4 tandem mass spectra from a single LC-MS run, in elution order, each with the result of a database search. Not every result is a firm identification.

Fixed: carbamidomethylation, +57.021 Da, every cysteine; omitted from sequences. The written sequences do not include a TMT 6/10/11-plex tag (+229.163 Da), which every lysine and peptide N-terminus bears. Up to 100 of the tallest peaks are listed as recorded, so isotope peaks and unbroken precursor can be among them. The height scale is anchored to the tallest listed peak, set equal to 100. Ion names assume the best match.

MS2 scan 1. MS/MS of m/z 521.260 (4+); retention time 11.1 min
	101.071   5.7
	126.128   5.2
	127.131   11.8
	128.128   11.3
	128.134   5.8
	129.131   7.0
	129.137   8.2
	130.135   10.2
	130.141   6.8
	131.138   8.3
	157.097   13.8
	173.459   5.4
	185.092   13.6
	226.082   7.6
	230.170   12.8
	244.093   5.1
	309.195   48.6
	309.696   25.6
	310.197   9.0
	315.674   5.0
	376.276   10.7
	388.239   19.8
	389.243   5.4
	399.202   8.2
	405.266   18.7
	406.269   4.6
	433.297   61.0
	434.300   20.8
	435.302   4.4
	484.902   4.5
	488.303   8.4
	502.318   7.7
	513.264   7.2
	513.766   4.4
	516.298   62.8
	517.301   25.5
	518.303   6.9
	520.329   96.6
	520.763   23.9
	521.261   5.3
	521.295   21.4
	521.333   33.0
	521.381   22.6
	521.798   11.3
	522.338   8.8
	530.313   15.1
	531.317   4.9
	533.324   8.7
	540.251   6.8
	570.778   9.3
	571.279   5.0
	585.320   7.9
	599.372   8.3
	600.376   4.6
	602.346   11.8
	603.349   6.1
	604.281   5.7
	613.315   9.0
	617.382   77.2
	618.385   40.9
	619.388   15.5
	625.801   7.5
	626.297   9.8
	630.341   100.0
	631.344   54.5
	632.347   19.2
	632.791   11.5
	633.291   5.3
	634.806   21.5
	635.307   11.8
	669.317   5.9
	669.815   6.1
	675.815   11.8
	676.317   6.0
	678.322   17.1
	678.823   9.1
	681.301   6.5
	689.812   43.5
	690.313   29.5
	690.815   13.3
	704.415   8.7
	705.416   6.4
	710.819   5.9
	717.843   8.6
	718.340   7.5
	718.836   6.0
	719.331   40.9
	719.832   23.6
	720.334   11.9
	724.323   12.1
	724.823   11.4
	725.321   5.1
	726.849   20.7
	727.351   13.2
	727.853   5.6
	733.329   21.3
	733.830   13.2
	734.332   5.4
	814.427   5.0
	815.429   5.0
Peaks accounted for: no assignments
Proposed peptide: unknown

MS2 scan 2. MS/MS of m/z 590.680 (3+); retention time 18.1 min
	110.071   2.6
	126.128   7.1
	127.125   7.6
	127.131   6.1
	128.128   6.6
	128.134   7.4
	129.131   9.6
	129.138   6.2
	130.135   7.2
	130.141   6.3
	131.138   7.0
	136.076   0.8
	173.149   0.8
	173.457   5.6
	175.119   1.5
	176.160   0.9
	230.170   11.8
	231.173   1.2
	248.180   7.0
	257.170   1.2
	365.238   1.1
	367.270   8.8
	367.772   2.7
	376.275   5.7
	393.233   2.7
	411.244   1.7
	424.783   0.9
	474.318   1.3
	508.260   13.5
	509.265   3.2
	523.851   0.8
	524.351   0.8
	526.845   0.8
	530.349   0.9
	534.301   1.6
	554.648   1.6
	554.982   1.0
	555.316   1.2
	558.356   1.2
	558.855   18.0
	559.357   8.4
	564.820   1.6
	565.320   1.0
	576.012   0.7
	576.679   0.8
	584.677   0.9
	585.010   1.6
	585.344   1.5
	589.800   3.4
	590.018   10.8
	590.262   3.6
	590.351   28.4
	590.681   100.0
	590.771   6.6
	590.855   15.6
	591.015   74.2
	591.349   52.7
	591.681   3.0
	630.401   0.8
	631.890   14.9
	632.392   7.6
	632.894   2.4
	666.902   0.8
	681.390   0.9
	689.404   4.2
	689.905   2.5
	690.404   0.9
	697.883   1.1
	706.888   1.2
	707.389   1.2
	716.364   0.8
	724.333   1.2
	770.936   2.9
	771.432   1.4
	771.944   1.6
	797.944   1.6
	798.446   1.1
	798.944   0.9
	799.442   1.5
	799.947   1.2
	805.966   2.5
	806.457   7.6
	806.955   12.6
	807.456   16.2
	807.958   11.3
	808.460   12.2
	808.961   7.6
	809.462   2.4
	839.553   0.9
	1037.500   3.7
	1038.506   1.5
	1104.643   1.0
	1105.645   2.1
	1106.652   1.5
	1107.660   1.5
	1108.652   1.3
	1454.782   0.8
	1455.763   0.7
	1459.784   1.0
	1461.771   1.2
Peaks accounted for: 590.681 -> parent 3+, 591.015 -> parent 3+ M+1, 591.349 -> parent 3+ M+2, 631.890 -> y7 2+, 508.260 -> b2, 230.170 -> tag ion, 129.131 -> reporter, 367.270 -> y2 2+, 632.392 -> y7 2+ M+1, 127.125 -> reporter, 128.134 -> reporter, 130.135 -> reporter, 126.128 -> reporter, 131.138 -> reporter, 128.128 -> reporter, 130.141 -> reporter, 129.138 -> reporter, 127.131 -> reporter, 376.275 -> y1, 689.404 -> y8 2+, 1037.500 -> b7, 509.265 -> b2 M+1, 591.681 -> parent 3+ M+3, 367.772 -> y2 2+ M+1, 393.233 -> b1, 689.905 -> y8 2+ M+1, 632.894 -> y7 2+ M+2, 585.010 -> parent-NH3 3+, 1038.506 -> b7 M+1, 585.344 -> parent-NH3 3+ M+1, 474.318 -> y4 2+, 724.333 -> b4, 231.173 -> tag ion M+1, 365.238 -> a1, 697.883 -> b8 2+, 690.404 -> y8 2+ M+2, 584.677 -> parent-H2O 3+, 424.783 -> y3 2+, 136.076 -> Y immonium, 523.851 -> y5 2+, 524.351 -> y5 2+ M+1
Proposed peptide: YN(deam)SEVVDKK (99%)
Matched intensity: 63%
Cleavages seen: 7 of 8
Order not shown by the fragments: S3-E4

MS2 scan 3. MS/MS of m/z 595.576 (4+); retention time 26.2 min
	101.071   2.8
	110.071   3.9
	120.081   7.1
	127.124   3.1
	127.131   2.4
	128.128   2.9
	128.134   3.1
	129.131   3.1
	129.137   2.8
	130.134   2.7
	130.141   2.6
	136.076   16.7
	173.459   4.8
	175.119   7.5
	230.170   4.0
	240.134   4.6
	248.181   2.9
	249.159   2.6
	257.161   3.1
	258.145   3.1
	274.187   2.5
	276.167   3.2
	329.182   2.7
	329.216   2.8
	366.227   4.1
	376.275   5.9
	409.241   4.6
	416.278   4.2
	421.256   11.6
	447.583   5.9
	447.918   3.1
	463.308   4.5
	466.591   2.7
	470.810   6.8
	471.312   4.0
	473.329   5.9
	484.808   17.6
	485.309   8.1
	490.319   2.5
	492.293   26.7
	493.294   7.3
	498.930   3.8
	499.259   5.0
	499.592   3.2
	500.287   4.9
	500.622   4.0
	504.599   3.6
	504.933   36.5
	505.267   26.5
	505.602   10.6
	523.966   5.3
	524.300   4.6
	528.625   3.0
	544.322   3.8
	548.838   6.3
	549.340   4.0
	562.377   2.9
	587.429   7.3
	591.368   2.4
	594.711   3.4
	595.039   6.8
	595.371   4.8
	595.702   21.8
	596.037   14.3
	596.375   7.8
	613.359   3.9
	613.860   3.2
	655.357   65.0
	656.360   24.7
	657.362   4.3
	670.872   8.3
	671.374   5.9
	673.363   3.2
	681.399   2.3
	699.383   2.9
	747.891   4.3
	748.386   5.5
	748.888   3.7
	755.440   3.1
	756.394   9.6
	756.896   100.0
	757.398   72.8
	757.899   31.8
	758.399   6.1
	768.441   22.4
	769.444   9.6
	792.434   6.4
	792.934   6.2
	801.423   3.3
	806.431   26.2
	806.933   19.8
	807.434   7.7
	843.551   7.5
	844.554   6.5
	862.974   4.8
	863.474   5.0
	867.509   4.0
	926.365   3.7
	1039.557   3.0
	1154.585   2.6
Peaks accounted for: 756.896 -> b9 2+, 757.398 -> b9 2+ M+1, 655.357 -> y5, 504.933 -> b9 3+, 757.899 -> b9 2+ M+2, 492.293 -> y4, 505.267 -> b9 3+ M+1, 806.431 -> b10 2+, 656.360 -> y5 M+1, 768.441 -> y6, 806.933 -> b10 2+ M+1, 484.808 -> b4 2+, 136.076 -> Y immonium, 421.256 -> y3, 505.602 -> b9 3+ M+2, 769.444 -> y6 M+1, 670.872 -> b7 2+, 485.309 -> b4 2+ M+1, 807.434 -> b10 2+ M+2, 175.119 -> y1, 493.294 -> y4 M+1, 587.429 -> b1, 120.081 -> F immonium, 548.838 -> b5 2+, 758.399 -> b9 2+ M+3, 671.374 -> b7 2+ M+1, 447.583 -> b7 3+, 748.386 -> b9-NH3 2+, 863.474 -> b11 2+ M+1, 862.974 -> b11 2+, 409.241 -> b6 3+, 657.362 -> y5 M+2, 747.891 -> b9-H2O 2+, 416.278 -> b3 2+, 366.227 -> b5 3+, 867.509 -> y7, 549.340 -> b5 2+ M+1, 230.170 -> tag ion, 613.359 -> b6 2+, 110.071 -> H immonium, 748.888 -> b9-NH3 2+ M+1, 613.860 -> b6 2+ M+1, 447.918 -> b7 3+ M+1, 127.124 -> reporter, 129.131 -> reporter, 128.134 -> reporter, 257.161 -> y2-NH3, 1039.557 -> y9, 699.383 -> b8 2+, 128.128 -> reporter, 101.071 -> Q immonium, 129.137 -> reporter, 130.134 -> reporter, 466.591 -> b8 3+, 130.141 -> reporter, 1154.585 -> y10, 274.187 -> y2, 127.131 -> reporter
Proposed peptide: KPFHQEN(deam)GDVIYAFVR (99%)
Matched intensity: 77%
Cleavages seen: 14 of 15
Order not shown by the fragments: P2-F3

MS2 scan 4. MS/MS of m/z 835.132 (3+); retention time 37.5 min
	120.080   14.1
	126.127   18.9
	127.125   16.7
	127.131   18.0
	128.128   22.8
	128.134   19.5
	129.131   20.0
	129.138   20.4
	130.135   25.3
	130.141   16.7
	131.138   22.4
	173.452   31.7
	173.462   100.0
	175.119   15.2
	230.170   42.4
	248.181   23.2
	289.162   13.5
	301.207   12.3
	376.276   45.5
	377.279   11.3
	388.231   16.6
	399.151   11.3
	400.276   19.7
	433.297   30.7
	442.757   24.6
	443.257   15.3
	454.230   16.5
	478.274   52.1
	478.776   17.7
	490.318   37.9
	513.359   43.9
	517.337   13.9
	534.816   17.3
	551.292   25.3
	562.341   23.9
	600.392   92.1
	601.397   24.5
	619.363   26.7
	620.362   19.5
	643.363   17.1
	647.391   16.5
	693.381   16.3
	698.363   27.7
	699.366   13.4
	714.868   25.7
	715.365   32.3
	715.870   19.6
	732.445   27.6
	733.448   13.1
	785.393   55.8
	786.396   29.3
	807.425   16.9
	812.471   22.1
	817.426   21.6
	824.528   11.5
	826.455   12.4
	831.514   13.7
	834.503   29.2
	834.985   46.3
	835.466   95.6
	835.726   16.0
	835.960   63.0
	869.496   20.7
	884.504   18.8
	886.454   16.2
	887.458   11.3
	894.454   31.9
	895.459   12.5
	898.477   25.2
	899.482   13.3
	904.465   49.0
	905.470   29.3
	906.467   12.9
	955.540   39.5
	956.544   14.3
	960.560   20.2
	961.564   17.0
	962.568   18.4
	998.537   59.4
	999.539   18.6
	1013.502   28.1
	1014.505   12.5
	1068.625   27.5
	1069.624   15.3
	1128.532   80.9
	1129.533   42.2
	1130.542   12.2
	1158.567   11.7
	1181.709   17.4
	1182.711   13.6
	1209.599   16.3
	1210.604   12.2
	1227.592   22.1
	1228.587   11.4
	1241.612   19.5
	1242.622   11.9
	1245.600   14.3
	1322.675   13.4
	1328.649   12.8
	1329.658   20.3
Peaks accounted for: 376.276 -> y1, 230.170 -> tag ion, 955.540 -> b7, 894.454 -> y6, 433.297 -> y2, 1068.625 -> b8, 130.135 -> reporter, 562.341 -> y3, 128.128 -> reporter, 131.138 -> reporter, 129.138 -> reporter, 129.131 -> reporter, 128.134 -> reporter, 126.127 -> reporter, 884.504 -> b6, 127.131 -> reporter, 1181.709 -> b9, 643.363 -> b4, 807.425 -> y5, 127.125 -> reporter, 130.141 -> reporter, 693.381 -> y4, 1209.599 -> y9, 1069.624 -> b8 M+1, 956.544 -> b7 M+1, 1182.711 -> b9 M+1, 1322.675 -> y10, 895.459 -> y6 M+1, 1210.604 -> y9 M+1, 377.279 -> y1 M+1
Proposed peptide: LQN(deam)GLQALLISDLSNMEGK (95%)
Matched intensity: 25%
Cleavages seen: 12 of 18
Order not shown by the fragments: L1-G4, L5-Q6, S11-L13

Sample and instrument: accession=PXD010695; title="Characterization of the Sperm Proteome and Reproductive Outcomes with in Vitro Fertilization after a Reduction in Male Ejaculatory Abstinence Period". Sampled organism(s): Homo sapiens. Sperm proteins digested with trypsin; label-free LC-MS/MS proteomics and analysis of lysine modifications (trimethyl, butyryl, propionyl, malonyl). Conditions of this sample: material: sperm from semen; clinical group: normal. Digestion of the proteins employed trypsin. Note that the data were acquired on Orbitrap Fusion with HCD fragmentation.